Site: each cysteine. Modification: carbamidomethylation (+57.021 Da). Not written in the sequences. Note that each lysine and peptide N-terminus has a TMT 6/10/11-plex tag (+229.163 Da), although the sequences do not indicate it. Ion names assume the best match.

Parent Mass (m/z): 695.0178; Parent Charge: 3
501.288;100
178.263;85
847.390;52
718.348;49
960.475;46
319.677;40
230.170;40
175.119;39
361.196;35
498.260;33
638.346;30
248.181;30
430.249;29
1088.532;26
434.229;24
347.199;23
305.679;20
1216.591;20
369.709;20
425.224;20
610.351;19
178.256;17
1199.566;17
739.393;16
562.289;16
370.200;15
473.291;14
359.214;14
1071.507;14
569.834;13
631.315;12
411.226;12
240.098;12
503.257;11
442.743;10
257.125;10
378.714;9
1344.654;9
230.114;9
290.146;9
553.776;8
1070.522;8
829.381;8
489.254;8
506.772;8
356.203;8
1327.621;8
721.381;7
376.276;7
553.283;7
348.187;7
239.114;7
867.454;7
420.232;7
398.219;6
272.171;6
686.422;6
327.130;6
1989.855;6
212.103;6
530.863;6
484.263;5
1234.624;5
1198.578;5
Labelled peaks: 175.12 y1, 212.10 TQ-H2O internal, 230.11 TQ internal, 230.17 tag ion, 239.11 HT internal, 257.13 QQ internal, 319.68 b4^2+, 359.21 b1, 361.20 b5-H2O^2+, 370.20 b5^2+, 425.22 b6-H2O^2+, 430.25 b2, 434.23 b6^2+, 473.29 a3, 489.25 b7-H2O^2+, 498.26 b7^2+, 501.29 b3, 503.26 y4, 553.28 b8-H2O^2+, 553.78 b8-NH3^2+, 562.29 b8^2+, 610.35 a4, 631.32 y5, 638.35 b4, 718.35 y6, 721.38 b5-H2O, 739.39 b5, 829.38 y7-H2O, 847.39 y7, 867.45 b6, 960.48 y8, 1070.52 y9-H2O, 1071.51 y9-NH3, 1088.53 y9, 1198.58 y10-H2O, 1199.57 y10-NH3, 1216.59 y10, 1327.62 y11-NH3, 1344.65 y11
Candidate sequences: {"EAAHTQQQLESQAQER": 0.99}
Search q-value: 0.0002
Precursor neutral mass: 2082.032 Da

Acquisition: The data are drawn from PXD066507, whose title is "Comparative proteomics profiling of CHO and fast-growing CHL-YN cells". The material is from Cricetulus griseus. Protease: trypsin. Spectra from Orbitrap Fusion Lumos, fragmentation method HCD.